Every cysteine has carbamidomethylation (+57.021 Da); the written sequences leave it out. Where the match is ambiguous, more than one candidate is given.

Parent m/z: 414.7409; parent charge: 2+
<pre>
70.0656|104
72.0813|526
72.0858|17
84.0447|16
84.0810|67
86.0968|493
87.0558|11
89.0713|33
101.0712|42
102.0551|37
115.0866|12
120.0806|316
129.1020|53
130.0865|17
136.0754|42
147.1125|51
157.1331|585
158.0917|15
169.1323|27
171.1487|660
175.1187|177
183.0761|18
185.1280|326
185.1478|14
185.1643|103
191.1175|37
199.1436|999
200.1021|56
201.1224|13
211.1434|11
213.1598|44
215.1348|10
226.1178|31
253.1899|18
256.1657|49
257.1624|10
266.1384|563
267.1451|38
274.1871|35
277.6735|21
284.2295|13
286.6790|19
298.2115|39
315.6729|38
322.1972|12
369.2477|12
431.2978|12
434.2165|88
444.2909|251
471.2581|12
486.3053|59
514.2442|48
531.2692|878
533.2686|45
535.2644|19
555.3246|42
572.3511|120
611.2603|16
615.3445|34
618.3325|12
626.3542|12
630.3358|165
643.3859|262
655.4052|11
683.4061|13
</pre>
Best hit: VVVPGAMR
How sure: fairly high, 90%
Other candidates: none found
PTMs: none
Elemental formula: C36H65N11O9S
Calculated monoisotopic mass: 827.4687 Da
Explained intensity: 55%
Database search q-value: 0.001
Protein match: Large ribosomal subunit protein uL13 (100118263, A0A7M7LRT6)
Position in protein: 120-127
Protein's organism: Nasonia vitripennis
Observed mass: 827.467 Da
Residues whose order the peaks leave open: G5-M7
Peaks accounted for: b2 at 199.1436; y5 at 531.2692; a2 at 171.1487; y5++ at 266.1384; V immonium at 72.0813; y1 at 175.1187; y6 at 630.3358; P immonium at 70.0656; y4 at 434.2165; y5-NH3 at 514.2442; b3 at 298.2115; y6++ at 315.6729; internal-PGA at 226.1178; y1-NH3 at 158.0917
Probable second peptide in the scan: ALAQGLVR/2 at m/z 414.26, with b2 at 185.1280; b3 at 256.1657; y2 at 274.1871; y4 at 444.2909; y5 at 572.3511; y6 at 643.3859

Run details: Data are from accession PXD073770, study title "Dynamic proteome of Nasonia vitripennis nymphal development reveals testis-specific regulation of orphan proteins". Source organism: Nasonia vitripennis. enzyme=trypsin. The instrument was Q Exactive HF.